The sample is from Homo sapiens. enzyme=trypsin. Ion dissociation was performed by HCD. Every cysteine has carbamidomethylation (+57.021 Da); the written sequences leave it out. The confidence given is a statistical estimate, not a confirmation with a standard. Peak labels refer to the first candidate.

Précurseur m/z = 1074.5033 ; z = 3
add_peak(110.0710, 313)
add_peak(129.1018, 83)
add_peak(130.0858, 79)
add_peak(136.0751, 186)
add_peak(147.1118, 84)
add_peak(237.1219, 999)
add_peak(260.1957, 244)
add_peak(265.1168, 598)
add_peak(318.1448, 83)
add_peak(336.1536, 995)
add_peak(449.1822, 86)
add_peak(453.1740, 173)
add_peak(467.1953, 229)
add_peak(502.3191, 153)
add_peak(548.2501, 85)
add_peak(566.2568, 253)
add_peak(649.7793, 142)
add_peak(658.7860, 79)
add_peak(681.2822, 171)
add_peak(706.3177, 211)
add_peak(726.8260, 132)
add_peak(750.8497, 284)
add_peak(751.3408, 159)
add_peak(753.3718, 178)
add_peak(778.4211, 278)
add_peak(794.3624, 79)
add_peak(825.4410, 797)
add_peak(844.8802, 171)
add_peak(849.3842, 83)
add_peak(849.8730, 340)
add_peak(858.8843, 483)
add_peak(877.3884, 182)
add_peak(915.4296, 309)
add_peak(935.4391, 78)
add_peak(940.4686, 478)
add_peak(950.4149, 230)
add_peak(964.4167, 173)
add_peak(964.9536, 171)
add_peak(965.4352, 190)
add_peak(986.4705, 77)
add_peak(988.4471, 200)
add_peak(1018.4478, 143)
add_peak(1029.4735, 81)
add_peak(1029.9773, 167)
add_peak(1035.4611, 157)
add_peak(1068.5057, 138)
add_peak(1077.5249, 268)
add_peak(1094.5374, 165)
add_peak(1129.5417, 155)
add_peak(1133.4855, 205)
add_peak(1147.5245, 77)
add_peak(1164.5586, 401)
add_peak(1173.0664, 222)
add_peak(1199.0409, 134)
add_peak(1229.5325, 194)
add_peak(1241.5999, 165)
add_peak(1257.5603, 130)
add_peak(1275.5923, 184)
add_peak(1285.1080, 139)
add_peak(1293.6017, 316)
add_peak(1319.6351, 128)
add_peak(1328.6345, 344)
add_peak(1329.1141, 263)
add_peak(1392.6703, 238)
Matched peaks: imm H 110.0710 | y1-H2O 129.1018 | y1-NH3 130.0858 | imm Y 136.0751 | y1 147.1118 | a2 237.1219 | y2 260.1957 | b2 265.1168 | b3-H2O 318.1448 | b3 336.1536 | b4-H2O 449.1822 | GHEE internal 453.1740 | b4 467.1953 | y4 502.3191 | b5-H2O 548.2501 | b5 566.2568 | b13-H2O^2 649.7793 | b13^2 658.7860 | b14-H2O^2 706.3177 | b15^2 750.8497 | y13^2 753.3718 | b16^2 794.3624 | y7 825.4410 | a8 849.3842 | b17-H2O^2 849.8730 | b17^2 858.8843 | b8 877.3884 | b18^2 915.4296 | y8 940.4686 | b9 964.4167 | b19^2 964.9536 | y28^3 986.4705 | b20^2 1029.4735 | b20^2 iso1 1029.9773 | b10 1035.4611 | precursor-H2O^3 1068.5057 | y9 1077.5249 | y21^2 1129.5417 | y10-NH3 1147.5245 | y10 1164.5586 | y22^2 1173.0664 | b23^2 1199.0409 | b12 1229.5325 | y23^2 1241.5999 | y11-H2O 1275.5923 | y24^2 1285.1080 | y11 1293.6017 | y25-H2O^2 1319.6351 | y25^2 1328.6345 | y12 1392.6703
ID: TYAMVSSHSAGHSLASELVESHDGHEEIIK
Chance of being right: 99%
Molecular formula: C137H213N39O49S; Monoisotopic mass: 3220.5095 Da; Explained intensity: 83%; Bonds covered: 23 of 29; Protein's organism: Homo sapiens; Order not shown by the fragments: T1-Y2, G11-H12, L14-A15, G24-E26, E27-I28